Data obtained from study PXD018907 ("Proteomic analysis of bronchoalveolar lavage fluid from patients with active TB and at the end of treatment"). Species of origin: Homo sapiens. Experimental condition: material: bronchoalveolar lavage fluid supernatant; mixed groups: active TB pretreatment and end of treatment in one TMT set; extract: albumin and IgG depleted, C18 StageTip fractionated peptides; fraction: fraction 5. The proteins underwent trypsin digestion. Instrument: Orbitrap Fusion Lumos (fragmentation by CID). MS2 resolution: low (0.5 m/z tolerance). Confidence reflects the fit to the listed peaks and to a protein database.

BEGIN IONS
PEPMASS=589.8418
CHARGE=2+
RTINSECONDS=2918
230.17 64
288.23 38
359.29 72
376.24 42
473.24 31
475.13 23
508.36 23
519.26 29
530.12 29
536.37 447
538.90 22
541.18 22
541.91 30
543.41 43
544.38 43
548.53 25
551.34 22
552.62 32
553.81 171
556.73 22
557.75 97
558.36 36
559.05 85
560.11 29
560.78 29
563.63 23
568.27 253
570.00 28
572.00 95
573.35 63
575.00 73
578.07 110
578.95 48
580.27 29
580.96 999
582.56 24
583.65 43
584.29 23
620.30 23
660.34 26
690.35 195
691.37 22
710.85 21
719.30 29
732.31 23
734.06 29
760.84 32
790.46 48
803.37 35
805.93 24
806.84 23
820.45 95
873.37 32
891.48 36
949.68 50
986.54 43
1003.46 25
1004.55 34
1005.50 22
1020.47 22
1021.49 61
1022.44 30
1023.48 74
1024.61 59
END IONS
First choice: (tmt)-AM(ox)ATVTALR [0.99]
Mods: a TMT 6/10/11-plex tag on the N-terminus and oxidation on M2
Precursor mass error: -0.1 ppm
Matched intensity: 36%
Bonds covered: 6 of 8
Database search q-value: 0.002
Neutral mass: 1177.669 Da
Specificity: one end was not made by the enzyme
Fragment ions: [(288.23, "y2"), (359.29, "y3"), (559.05, "y5"), (660.34, "y6"), (519.26, "b3"), (620.30, "b4"), (719.30, "b5"), (820.45, "b6"), (891.48, "b7"), (1004.55, "b8"), (873.37, "b7-H2O"), (986.54, "b8-H2O"), (580.96, "prec-H2O++"), (560.11, "y5 iso1"), (1005.50, "b8 iso1")]